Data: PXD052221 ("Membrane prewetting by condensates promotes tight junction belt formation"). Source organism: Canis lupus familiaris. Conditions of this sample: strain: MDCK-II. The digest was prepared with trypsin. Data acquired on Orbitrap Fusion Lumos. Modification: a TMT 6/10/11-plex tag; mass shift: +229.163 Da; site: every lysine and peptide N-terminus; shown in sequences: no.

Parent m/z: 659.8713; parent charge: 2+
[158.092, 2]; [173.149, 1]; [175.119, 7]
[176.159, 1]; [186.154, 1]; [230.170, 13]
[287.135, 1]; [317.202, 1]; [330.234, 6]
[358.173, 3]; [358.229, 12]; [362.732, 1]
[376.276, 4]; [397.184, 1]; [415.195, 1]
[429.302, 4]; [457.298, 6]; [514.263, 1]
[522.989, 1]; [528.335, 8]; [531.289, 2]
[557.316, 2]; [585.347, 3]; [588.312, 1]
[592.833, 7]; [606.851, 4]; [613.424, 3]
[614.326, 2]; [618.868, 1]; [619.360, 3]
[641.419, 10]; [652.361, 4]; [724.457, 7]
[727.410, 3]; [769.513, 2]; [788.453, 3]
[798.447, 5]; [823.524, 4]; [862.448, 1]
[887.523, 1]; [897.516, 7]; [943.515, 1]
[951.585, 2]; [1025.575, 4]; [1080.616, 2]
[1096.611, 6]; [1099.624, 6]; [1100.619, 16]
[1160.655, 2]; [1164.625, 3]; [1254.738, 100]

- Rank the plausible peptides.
  QVALM[Oxidation]VQER
Estimated probability: 0.99

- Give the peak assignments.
  175.119 y1, 531.289 y4, 862.448 y7, 358.229 b1, 457.298 b2, 528.335 b3, 641.419 b4, 788.453 b5, 887.523 b6, 158.092 y1-NH3, 287.135 y2-NH3, 415.195 y3-NH3, 514.263 y4-NH3, 614.326 y5-CH4SO, 727.410 y6-CH4SO, 798.447 y7-CH4SO, 897.516 y8-CH4SO, 724.457 b5-CH4SO, 823.524 b6-CH4SO, 951.585 b7-CH4SO, 330.234 a1, 429.302 a2, 613.424 a4, 230.170 cleaved tag

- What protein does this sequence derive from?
  Alpha-aminoadipic semialdehyde dehydrogenase (ALDH7A1, A0A8I3NED4), residues 281 to 289.